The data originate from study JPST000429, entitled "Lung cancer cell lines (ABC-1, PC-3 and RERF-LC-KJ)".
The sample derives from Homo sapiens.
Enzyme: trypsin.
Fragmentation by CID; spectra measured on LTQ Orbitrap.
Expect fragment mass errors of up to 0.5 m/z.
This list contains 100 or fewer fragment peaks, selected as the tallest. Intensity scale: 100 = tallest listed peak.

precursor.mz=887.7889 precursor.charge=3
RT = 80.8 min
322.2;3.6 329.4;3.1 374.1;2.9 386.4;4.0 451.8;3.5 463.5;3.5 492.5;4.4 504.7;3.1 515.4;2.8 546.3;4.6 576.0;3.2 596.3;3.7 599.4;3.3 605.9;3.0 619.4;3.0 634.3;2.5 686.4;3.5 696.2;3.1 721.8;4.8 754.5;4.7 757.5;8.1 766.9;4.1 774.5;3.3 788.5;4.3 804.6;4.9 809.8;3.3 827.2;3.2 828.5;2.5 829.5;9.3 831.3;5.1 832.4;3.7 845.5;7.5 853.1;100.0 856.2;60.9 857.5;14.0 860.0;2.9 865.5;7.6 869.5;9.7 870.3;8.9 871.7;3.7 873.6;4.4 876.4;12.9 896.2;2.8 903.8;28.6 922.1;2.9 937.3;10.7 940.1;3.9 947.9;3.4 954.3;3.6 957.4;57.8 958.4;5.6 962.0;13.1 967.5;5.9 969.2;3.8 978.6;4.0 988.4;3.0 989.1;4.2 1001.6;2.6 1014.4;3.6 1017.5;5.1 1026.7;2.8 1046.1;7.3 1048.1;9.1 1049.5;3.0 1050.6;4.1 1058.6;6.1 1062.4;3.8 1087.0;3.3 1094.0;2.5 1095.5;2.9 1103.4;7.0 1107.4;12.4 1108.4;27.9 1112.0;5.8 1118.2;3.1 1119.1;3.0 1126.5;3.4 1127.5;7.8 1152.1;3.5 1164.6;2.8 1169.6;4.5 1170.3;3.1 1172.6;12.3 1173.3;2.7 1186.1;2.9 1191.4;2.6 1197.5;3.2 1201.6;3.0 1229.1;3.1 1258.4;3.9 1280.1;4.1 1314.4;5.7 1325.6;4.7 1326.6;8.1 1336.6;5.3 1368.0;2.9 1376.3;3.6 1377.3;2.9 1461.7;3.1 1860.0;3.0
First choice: GWDLVDAVTPGPQPTLEQLEEGGPR
P(correct): 0.99
Calculated mass: 2660.3082 Da | Precursor mass error: +13.8 ppm | Bond coverage: 10 of 24 | Protein's organism: Homo sapiens | Precursor neutral mass: 2660.345 Da | Order not shown by the fragments: G1-D3, L4-V5, A7-V8, G11-Q13, P14-T15, E17-E20, E21-R25
Peak identities: 853.1 [y16 2+], 856.2 [b8], 957.4 [b9], 903.8 [y17 2+], 757.5 [y7 or b7], 1127.5 [y10], 1046.1 [y20 2+], 958.4 [b9 M+1], 1336.6 [b13], 804.6 [y15 2+], 1325.6 [y12], 1014.4 [y9], 686.4 [b6], 1152.1 [y22 2+], 515.4 [y5]